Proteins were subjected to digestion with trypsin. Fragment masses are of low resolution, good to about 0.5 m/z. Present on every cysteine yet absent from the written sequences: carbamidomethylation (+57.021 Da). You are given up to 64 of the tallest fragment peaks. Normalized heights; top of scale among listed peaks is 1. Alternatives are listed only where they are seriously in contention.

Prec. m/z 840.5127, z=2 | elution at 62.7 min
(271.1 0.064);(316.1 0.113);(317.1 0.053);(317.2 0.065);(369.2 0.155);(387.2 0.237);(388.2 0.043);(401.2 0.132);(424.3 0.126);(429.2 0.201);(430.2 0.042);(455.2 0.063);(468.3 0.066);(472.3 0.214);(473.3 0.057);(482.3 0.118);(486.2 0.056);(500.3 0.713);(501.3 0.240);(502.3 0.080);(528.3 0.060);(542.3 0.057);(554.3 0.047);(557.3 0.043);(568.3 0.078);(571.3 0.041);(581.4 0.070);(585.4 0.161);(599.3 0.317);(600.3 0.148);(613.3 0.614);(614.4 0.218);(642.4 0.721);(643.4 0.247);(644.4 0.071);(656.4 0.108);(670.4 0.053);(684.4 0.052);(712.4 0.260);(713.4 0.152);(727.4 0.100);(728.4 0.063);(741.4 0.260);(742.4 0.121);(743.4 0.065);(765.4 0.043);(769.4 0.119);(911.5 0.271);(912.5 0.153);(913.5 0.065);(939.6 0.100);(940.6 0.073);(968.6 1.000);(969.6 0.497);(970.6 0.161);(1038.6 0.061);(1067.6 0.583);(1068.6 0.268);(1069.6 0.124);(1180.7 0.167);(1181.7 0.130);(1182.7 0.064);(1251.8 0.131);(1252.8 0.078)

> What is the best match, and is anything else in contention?
LAMLAIVGAVVPDILGK (prob. 99%)

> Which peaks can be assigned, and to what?
b3 (316.1) | y3 (317.2) | a4 (401.2) | b4 (429.2) | a5 (472.3) | b5-18 (482.3) | b5 (500.3) | b5+i (501.3) | y5-17 (528.3) | a6 (585.4) | b6 (613.3) | b6+i (614.4) | y6 (642.4) | y6+i (643.4) | a7 (684.4) | b7 (712.4) | b7+i (713.4) | y7 (741.4) | y7+i (742.4) | b8 (769.4) | y9 (911.5) | y9+i (912.5) | b10 (939.6) | b10+i (940.6) | y10 (968.6) | y10+i (969.6) | b11 (1038.6) | y11 (1067.6) | y11+i (1068.6) | y12 (1180.7) | y12+i (1181.7) | y13 (1251.8) | y13+i (1252.8)

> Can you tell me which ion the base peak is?
m/z 968.6: y10, the last 10 residues (GAVVPDILGK), charge 1+.

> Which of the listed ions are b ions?
b3, b4, b5, b6, b7, b8, b10 and b11.